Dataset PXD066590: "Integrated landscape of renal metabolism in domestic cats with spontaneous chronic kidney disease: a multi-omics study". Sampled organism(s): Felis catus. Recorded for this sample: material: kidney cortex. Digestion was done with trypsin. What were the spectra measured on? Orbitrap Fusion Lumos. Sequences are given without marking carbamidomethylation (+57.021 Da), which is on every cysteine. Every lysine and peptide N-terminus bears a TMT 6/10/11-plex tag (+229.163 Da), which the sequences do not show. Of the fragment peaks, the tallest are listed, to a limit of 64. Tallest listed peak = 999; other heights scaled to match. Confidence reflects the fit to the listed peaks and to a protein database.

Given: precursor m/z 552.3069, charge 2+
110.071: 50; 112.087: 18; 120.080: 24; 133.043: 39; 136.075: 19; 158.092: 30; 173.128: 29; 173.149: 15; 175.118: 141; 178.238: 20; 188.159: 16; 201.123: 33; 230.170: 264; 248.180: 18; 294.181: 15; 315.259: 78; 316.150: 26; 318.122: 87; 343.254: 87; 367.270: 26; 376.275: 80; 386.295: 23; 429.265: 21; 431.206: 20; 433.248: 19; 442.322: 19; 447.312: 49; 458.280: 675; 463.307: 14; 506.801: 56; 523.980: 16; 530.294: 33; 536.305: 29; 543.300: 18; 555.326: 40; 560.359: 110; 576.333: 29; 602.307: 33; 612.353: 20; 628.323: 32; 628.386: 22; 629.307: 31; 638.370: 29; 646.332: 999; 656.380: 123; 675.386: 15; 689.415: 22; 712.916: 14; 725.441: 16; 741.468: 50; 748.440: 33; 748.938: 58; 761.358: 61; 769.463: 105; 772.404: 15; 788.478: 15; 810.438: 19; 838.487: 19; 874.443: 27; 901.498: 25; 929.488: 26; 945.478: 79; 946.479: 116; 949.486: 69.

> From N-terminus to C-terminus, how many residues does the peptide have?
Residues: 7.

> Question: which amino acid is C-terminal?
Arginine, R.

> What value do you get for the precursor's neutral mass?
Mass (neutral) 1102.599 Da, computed as (m/z − 1.00728) × 2.

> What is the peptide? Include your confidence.
IDPTLCR
Conf.: 99%

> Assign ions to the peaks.
175.118 is y1, 646.332 is y5, 761.358 is y6, 343.254 is b1, 458.280 is b2, 656.380 is b4, 769.463 is b5, 929.488 is b6, 158.092 is y1-NH3, 318.122 is y2-NH3, 431.206 is y3-NH3, 628.323 is y5-H2O, 629.307 is y5-NH3, 638.370 is b4-H2O, 315.259 is a1, 628.386 is a4, 741.468 is a5, 901.498 is a6, 543.300 is p-H2O^2, 112.087 is immonium R-NH3, 133.043 is immonium C(cam), 230.170 is tag ion

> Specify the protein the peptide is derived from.
protein-synthesizing GTPase (EIF2S3, A0ABI7Y8D6), residues 343 to 349.

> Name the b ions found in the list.
b1, b2, b4, b5 and b6.

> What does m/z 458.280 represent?
At m/z 458.280: b2, corresponding to the first 2 residues (ID), charge 1+.